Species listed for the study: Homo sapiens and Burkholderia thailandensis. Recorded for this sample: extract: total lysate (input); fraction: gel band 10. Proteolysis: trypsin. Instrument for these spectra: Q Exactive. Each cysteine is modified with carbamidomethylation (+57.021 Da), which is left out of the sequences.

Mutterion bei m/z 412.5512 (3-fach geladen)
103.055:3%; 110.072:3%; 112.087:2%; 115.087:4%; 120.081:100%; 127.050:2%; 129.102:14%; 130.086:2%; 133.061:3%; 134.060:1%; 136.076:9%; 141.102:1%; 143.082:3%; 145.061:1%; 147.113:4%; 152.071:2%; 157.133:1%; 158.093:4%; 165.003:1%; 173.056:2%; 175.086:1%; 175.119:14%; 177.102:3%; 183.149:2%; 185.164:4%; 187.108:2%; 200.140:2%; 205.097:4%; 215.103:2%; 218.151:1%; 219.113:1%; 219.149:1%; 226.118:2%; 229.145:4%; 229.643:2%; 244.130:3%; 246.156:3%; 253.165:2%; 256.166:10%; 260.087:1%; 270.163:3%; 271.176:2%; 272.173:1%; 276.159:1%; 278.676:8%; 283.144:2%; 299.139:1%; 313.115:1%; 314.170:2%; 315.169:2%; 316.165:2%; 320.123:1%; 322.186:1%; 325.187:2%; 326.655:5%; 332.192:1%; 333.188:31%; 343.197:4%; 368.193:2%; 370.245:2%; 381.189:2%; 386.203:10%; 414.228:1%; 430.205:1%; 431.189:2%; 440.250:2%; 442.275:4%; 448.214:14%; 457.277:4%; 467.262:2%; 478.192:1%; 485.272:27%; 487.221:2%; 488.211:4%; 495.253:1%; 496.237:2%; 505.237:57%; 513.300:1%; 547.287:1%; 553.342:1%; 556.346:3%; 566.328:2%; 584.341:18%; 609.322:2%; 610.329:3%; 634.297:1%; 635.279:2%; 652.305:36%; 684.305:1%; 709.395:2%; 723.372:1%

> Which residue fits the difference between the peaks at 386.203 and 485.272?
Gap: 99.069 | Match: valine (V) | Residue mass: 99.068

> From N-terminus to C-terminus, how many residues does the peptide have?
12 residues in total.

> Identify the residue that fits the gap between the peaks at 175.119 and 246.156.
The spacing comes out at 71.037. That corresponds to alanine (A), residue mass 71.037.

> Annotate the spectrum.
112.087 (Imm-R-17) | 115.087 (a2) | 120.081 (Imm-F) | 143.082 (b2) | 145.061 (int GD-28) | 158.093 (y1-17) | 173.056 (int GD) | 175.119 (y1) | 177.102 (int FG-28) | 187.108 (int DV-28) | 200.140 (int AK) | 205.097 (int FG) | 215.103 (int DV) | 244.130 (int KD) | 246.156 (y2) | 253.165 (b3-18) | 260.087 (int GDS) | 271.176 (b3) | 314.170 (int DVV) | 315.169 (int AKD) | 316.165 (y3-17) | 320.123 (int FGD) | 326.655 (y6^2) | 333.188 (y3) | 343.197 (int KDV) | 368.193 (b4-18) | 386.203 (b4) | 430.205 (y4-18) | 431.189 (y4-17) | 448.214 (y4) | 457.277 (a5) | 467.262 (b5-18) | 485.272 (b5) | 487.221 (y5-18) | 488.211 (y5-17) | 505.237 (y5) | 547.287 (y10^2) | 556.346 (a6) | 566.328 (b6-18) | 584.341 (b6) | 634.297 (y6-18) | 635.279 (y6-17) | 652.305 (y6)

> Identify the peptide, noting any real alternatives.
AAKDVVFGDSAR
Probability: 0.99
Other contenders: none in contention

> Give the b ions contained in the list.
b2, b3, b4, b5 and b6.

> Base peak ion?
m/z 120.081 is assigned as Imm-F, that is, the immonium ion of phenylalanine.